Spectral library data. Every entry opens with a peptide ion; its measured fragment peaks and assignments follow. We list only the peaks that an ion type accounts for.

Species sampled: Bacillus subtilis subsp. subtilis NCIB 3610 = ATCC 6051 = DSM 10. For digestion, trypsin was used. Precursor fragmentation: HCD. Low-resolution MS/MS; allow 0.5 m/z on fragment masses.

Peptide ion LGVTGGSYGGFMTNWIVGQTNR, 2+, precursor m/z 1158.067
- 270.1 (10) (b3)
- 289.2 (15) (y2)
- 353.1 (10) (b4-H2O)
- 371.3 (16) (b4)
- 390.1 (28) (y3)
- 457.2 (13) (a6)
- 518.1 (12) (y4)
- 575.1 (100) (y5)
- 576.2 (32) (y5 M+1)
- 657.3 (13) (y6-NH3)
- 674.3 (77) (y6)
- 675.2 (25) (y6 M+1)
- 787.3 (33) (y7)
- 788.3 (17) (y7 M+1)
- 973.4 (10) (y8)
- 1087.6 (19) (y9)
- 1188.6 (22) (y10)
Reliability: confident, 99%

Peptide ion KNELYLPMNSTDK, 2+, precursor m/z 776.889
- 243.0 (27) (b2)
- 244.1 (47) (y2-H2O)
- 262.2 (100) (y2)
- 354.2 (19) (b3-H2O)
- 363.2 (19) (y3)
- 372.1 (40) (b3)
- 450.1 (22) (y4)
- 457.3 (15) (a4)
- 485.2 (16) (b4)
- 547.3 (16) (y5-NH3)
- 564.3 (24) (y5)
- 761.2 (16) (b6)
- 792.2 (88) (y7)
- 905.3 (22) (y8)
Reliability: confident, 99%

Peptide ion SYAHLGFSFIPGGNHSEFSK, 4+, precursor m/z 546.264
- 234.2 (8) (y2)
- 354.0 (13) (y10(3+))
- 381.2 (7) (y3)
- 459.1 (9) (b4)
- 482.1 (12) (y9(2+))
- 496.8 (8) (b9-H2O(2+))
- 530.5 (100) (y10(2+))
- 572.2 (7) (b5)
- 597.2 (6) (y5)
- 629.3 (19) (b6)
- 776.3 (7) (b7)
- 845.3 (11) (b8-H2O)
- 863.4 (8) (b8)
- 962.4 (8) (y9)
- 992.4 (30) (b9-H2O)
- 993.6 (14) (b9-H2O M+1)
- 1010.4 (8) (b9)
Reliability: confident, 99%